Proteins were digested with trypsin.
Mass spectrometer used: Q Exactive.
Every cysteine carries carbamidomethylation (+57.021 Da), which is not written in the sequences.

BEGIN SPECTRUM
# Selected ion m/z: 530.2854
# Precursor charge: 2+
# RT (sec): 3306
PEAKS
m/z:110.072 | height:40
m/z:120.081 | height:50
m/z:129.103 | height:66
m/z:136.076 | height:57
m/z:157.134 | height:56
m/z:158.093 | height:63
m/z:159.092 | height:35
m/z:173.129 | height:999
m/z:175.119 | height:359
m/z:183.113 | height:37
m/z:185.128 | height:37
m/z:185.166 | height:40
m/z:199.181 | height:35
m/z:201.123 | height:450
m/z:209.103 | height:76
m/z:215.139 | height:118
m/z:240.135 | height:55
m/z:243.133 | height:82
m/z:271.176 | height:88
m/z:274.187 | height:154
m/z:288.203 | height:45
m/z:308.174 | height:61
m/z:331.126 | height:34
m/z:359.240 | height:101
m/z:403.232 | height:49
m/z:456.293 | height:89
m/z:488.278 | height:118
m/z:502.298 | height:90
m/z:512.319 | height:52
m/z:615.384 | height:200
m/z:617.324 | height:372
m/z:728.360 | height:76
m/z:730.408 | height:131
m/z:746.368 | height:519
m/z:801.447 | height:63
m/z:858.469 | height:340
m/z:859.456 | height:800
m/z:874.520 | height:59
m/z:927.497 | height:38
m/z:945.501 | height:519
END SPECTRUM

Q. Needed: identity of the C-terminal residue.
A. It is arginine (R).

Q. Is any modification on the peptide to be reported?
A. None.

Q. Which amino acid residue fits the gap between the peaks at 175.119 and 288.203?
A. Peak-to-peak difference 113.084; matches leucine or isoleucine (L/I), residue mass 113.084.

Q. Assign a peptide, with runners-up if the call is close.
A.
1. SLLEEEAIR	0.99

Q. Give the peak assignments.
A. 157.134 int. AI-28 | 158.093 y1-17 | 173.129 a2 | 175.119 y1 | 183.113 b2-18 | 185.128 int. AI | 201.123 b2 | 215.139 int. LE-28 | 243.133 int. LE | 271.176 y2-17 | 288.203 y2 | 359.240 y3 | 488.278 y4 | 617.324 y5 | 728.360 y6-18 | 746.368 y6 | 859.456 y7

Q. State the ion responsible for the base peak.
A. At m/z 173.129 the ion is a2, which denotes the first 2 residues (SL), charge 1+, minus CO.

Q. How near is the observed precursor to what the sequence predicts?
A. By calculation the m/z is 530.2877, which means an error of -4.3 ppm.